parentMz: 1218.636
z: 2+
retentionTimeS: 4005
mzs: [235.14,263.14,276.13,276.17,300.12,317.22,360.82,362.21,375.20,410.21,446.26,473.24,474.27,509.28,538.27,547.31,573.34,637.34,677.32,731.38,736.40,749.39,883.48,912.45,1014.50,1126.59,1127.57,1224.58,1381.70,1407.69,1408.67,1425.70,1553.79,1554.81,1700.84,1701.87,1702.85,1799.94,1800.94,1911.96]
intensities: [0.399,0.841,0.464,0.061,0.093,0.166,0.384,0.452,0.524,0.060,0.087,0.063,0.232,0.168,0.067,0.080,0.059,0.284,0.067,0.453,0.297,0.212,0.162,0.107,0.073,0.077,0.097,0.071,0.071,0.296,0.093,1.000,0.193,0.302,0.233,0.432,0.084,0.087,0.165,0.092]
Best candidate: VYVFQVFKPSDLTYW(ox)TEGLK
Probability: 90%
Calculated mass: 2435.2413 Da
Cleavages seen: 13 of 19
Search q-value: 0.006
Source protein: PH domain-containing protein DDB_G0275795 (DDB_G0275795, Q1ZXL0)
Taxon: Dictyostelium discoideum
Neutral mass: 2435.257 Da
Order not fixed by the main ion series: V1-Y2, P9-D11, L12-T13, G18-K20
Peak labels: 317.22 (y3 +GLK), 446.26 (y4 +E), 547.31 (y5 +T), 749.39 (y6 +W(ox)), 912.45 (y7 +Y), 1126.59 (y9 +LT), 1425.70 (y12 +PSD), 1553.79 (y13 +K), 1700.84 (y14 +F), 1799.94 (y15 +V), 263.14 (b2 +VY), 362.21 (b3 +V), 509.28 (b4 +F), 637.34 (b5 +Q), 736.40 (b6 +V), 883.48 (b7 +F), 731.38 (y6-H2O), 1224.58 (y10-NH3), 1407.69 (y12-H2O), 1408.67 (y12-NH3), 235.14 (a2), 276.13 (internal FQ), 276.17 (internal FK), 300.12 (internal PSD), 375.20 (internal VFQ), 410.21 (internal YVF), 474.27 (internal VFQV), 538.27 (internal YVFQ), 677.32 (internal PSDLTY), 1800.94 (y15 M+1)

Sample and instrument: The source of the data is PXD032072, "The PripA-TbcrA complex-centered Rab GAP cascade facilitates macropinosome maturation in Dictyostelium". The sample was sourced from Dictyostelium discoideum. The study identifies the PripA-TbcrA complex acting as a Rab GAP cascade during macropinosome maturation in Dictyostelium. Proteins bound to PripA-GFP were pulled down with anti-GFP beads, separated by SDS-PAGE, and each lane was cut into three slices for LC-MS/MS. Digestion was done with trypsin. Fragmentation by HCD; spectra measured on Q Exactive.